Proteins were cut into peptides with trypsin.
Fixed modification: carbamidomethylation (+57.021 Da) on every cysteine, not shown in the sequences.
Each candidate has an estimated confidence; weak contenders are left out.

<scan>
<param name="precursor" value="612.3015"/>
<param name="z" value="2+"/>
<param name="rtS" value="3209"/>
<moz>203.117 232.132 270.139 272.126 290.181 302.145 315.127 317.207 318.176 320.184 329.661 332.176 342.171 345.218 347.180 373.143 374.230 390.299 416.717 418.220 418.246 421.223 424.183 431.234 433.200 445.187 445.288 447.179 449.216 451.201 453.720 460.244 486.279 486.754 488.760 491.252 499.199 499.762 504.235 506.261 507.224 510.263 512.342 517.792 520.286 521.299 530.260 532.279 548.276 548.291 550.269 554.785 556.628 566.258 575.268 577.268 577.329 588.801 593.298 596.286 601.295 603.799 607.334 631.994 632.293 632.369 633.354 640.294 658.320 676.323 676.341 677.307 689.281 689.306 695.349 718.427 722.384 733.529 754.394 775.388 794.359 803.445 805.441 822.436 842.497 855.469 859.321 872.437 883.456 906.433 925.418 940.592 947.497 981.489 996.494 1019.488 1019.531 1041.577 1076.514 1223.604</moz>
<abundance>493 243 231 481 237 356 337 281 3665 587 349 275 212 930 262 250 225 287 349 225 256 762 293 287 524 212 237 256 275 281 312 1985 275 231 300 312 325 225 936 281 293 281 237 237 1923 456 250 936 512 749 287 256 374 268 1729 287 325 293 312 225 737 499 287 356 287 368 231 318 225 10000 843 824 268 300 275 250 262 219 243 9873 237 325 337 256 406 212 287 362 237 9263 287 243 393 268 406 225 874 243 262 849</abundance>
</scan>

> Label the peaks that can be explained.
345.218 -> y3 +IGR; 460.244 -> y4 +D; 575.268 -> y5 +D; 676.323 -> y6 +T; 775.388 -> y7 +V; 906.433 -> y8 +M; 453.720 -> y8^2+; 1019.531 -> y9 +I; 510.263 -> y9^2+; 1076.514 -> y10 +G; 318.176 -> b3 +FGI; 449.216 -> b4 +M; 548.291 -> b5 +V; 658.320 -> y6-18; 329.661 -> y6-18^2+; 530.260 -> y10-17^2+; 290.181 -> a3; 421.223 -> a4; 603.799 -> p-17^2+; 1223.604 -> p; 445.187 -> int. TDDI

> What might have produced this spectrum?
1. FGIMVTDDIGR	secure, 99%

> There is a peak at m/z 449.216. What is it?
That's b4 at m/z 449.216, in other words the first 4 residues (FGIM), charge 1+.